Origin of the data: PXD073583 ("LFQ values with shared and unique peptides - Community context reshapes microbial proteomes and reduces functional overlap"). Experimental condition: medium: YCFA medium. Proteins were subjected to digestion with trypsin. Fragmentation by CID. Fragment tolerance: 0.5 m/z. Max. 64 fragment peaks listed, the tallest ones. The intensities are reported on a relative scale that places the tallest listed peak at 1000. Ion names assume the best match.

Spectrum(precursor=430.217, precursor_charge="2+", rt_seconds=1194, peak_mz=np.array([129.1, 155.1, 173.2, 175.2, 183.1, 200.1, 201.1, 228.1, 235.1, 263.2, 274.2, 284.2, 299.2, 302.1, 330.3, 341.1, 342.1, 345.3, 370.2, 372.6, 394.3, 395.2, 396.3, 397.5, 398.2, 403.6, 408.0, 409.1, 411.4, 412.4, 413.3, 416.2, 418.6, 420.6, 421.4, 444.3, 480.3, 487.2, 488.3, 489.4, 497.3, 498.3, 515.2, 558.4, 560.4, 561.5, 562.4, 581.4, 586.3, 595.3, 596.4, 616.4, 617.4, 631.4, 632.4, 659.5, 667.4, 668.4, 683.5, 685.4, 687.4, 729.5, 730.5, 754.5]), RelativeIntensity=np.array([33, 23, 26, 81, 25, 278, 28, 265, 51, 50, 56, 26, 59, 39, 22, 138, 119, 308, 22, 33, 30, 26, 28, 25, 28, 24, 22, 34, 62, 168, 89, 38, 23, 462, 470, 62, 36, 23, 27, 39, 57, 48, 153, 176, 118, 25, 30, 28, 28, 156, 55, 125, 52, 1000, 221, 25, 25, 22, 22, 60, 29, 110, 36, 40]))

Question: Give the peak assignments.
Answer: b2-H2O 155.1, b2 173.2, y1 175.2, b3-H2O 284.2, b3 302.1, y3 345.3, b4-H2O 398.2, b4 416.2, precursor-H2O++ 421.4, y4 444.3, a5 487.2, b5-H2O 497.3, b5 515.2, y5 558.4, b6 586.3, b7-H2O 667.4, b7 685.4, y6 687.4

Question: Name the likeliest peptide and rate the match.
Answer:
1. DGENVAVR (99%)

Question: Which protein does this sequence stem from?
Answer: ATP-dependent Clp protease ATP-binding subunit ClpC (SAMN02745229_03135, A0A1M6BDV8, Butyrivibrio fibrisolvens), residues 116 to 123.

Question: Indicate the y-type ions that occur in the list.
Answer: y1, y3, y4, y5 and y6.

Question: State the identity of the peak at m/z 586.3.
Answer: For m/z 586.3, the assignment is b6: the first 6 residues (DGENVA), charge 1+.